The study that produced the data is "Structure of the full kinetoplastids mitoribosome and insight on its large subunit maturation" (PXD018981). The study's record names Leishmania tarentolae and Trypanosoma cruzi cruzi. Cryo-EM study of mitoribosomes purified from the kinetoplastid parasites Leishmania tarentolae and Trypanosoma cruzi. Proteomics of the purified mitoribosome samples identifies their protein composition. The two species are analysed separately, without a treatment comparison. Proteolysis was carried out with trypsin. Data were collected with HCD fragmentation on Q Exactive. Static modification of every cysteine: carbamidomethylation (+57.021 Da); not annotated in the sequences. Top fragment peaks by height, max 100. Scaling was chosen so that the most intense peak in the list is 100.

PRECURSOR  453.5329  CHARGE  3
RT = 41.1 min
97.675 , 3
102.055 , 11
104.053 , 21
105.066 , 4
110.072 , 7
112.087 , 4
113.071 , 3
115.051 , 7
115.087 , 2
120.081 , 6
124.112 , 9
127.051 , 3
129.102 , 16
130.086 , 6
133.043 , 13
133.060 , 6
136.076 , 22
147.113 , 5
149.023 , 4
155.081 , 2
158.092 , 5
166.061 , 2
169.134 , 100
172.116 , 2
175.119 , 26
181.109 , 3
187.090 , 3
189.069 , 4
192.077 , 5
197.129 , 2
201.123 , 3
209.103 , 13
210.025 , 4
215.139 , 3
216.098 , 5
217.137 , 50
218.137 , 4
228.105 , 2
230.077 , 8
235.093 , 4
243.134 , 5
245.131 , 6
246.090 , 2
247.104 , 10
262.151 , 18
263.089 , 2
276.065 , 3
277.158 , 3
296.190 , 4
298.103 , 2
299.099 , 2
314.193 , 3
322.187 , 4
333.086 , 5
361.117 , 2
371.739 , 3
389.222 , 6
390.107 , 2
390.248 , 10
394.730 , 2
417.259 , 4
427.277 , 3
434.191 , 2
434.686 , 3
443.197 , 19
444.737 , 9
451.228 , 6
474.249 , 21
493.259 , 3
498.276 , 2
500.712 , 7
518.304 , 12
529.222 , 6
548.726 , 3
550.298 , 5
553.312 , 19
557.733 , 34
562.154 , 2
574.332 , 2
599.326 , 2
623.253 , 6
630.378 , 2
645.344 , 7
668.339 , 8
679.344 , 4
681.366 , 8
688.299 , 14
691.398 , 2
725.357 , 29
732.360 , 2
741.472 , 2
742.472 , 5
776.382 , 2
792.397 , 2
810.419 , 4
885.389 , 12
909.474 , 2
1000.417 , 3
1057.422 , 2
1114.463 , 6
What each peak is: 104.053 [immonium M]; 112.087 [immonium R-NH3]; 115.051 [int. GG]; 133.043 [immonium C(cam)]; 136.076 [immonium Y]; 158.092 [y1-NH3]; 175.119 [y1]; 189.069 [int. MG]; 217.137 [a2]; 230.077 [int. GGD]; 245.131 [b2]; 246.090 [int. MGG]; 262.151 [y2]; 276.065 [int. DC]; 277.158 [y4²⁺]; 333.086 [int. GDC]; 361.117 [int. MGGD]; 390.107 [int. GGDC]; 390.248 [y3]; 434.191 [y7-H2O²⁺]; 434.686 [y7-NH3²⁺]; 443.197 [y7²⁺]; 500.712 [y8²⁺]; 529.222 [y9²⁺]; 548.726 [y10-H2O²⁺]; 553.312 [y4]; 557.733 [y10²⁺]; 623.253 [y11²⁺]; 668.339 [y5]; 725.357 [y6]; 885.389 [y7]; 1000.417 [y8]; 1114.463 [y10]
Likeliest peptide: LMGGDCGDYKSR
Estimated probability: 99%
Modified residues: only the fixed ones; Error: +1.0 ppm; Bond coverage: 11 of 11; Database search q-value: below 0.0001; Protein: Uncharacterized protein (LtaPh_2800100, A0A640KJM6); Residues: 465-476; Organism: Leishmania tarentolae; Order not shown by the fragments: none
Likely co-fragmented peptide: AHLEVEYTNRK/3 at m/z 453.91, with 147.113 [y1]; 209.103 [b2]; 322.187 [b3]; 417.259 [y3]; 451.228 [b4]; 518.304 [y4]; 550.298 [b5]; 679.344 [b6]; 681.366 [y5]; 909.474 [y7]